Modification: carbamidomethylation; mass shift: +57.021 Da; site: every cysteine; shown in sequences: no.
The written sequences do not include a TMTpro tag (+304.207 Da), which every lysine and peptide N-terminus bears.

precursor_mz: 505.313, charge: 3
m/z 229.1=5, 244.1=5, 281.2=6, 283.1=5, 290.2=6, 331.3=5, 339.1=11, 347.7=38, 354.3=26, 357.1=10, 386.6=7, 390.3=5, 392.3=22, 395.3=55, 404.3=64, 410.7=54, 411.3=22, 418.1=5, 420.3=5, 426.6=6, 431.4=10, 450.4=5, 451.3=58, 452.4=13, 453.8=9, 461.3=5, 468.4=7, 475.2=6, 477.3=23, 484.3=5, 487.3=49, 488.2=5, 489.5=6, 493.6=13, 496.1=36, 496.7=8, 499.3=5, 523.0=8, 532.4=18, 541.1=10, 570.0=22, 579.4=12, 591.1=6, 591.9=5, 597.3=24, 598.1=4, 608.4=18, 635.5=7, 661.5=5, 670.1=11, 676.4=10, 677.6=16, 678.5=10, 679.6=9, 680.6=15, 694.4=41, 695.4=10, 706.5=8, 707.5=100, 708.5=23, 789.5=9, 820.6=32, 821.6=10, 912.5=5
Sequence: IEFLQQK
Conf.: almost certain, 98%
Could also be: n/a
Formula: C58[13C]14H118N12[15N]4O18
Explained intensity: 56%
Bond coverage: 5 of 6
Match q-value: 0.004
Source protein: Leucine-rich repeat-containing protein 9 (LRRC9, Q6ZRR7)
Neutral mass: 1512.917 Da
Assigned peaks: 290.2 (y2++), 347.7 (b3++), 354.3 (y3++), 390.3 (a1), 395.3 (b4-H2O++), 404.3 (b4++), 410.7 (y4++), 451.3 (y1), 452.4 (y1 isotope), 468.4 (b5++), 484.3 (y5++), 532.4 (b6++), 579.4 (y2), 676.4 (b3-H2O), 694.4 (b3), 695.4 (b3 isotope), 707.5 (y3), 708.5 (y3 isotope), 789.5 (b4-H2O), 820.6 (y4), 821.6 (y4 isotope)

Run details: The material is from Homo sapiens. Protease for the digest: trypsin. Measured on Orbitrap Eclipse (CID). Fragment masses are of low resolution, good to about 0.5 m/z.